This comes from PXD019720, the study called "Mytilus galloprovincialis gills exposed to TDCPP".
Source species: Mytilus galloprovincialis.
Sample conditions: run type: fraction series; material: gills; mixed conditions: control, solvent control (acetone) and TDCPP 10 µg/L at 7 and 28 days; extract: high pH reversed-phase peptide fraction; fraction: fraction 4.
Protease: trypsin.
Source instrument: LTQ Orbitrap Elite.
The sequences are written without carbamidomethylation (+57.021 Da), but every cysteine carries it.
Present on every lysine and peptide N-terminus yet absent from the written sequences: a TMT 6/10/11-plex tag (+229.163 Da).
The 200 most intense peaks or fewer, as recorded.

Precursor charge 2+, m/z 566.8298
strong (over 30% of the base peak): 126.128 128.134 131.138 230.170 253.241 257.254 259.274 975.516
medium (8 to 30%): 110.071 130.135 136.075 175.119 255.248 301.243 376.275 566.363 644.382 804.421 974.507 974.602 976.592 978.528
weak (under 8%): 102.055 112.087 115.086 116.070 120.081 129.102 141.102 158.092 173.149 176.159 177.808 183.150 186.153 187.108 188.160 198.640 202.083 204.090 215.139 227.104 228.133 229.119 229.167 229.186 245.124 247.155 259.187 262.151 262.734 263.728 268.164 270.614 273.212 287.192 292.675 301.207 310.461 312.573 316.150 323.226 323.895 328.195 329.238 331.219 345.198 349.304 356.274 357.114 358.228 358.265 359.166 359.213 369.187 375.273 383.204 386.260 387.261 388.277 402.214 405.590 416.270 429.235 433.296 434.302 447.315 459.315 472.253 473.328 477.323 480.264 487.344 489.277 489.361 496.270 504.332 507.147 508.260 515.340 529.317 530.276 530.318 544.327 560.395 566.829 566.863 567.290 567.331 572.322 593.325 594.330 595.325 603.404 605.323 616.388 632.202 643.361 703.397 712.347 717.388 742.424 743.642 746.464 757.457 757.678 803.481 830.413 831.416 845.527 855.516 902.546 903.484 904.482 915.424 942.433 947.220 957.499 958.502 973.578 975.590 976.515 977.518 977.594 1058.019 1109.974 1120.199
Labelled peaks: 102.055 [Imm-E], 112.087 [Imm-R-NH3], 126.128 [tag reporter], 128.134 [tag reporter], 130.135 [tag reporter], 131.138 [tag reporter], 158.092 [y1-NH3], 175.119 [y1], 230.170 [whole tag], 245.124 [y2-NH3], 262.151 [y2], 301.243 [a1], 329.238 [b1], 359.166 [y3-NH3], 388.277 [a2], 416.270 [b2], 472.253 [y4-NH3], 487.344 [a3], 489.277 [y4], 515.340 [b3], 566.829 [parent²⁺], 616.388 [a4], 644.382 [b4], 717.388 [y6], 804.421 [y7]
ID: VSVEINSR
Estimated confidence: probable
Competing matches: none
PTMs: only the fixed ones
Precursor error: -0.0 ppm
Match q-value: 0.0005
Measured neutral mass: 1131.645 Da
Order taken from the database: I5-N6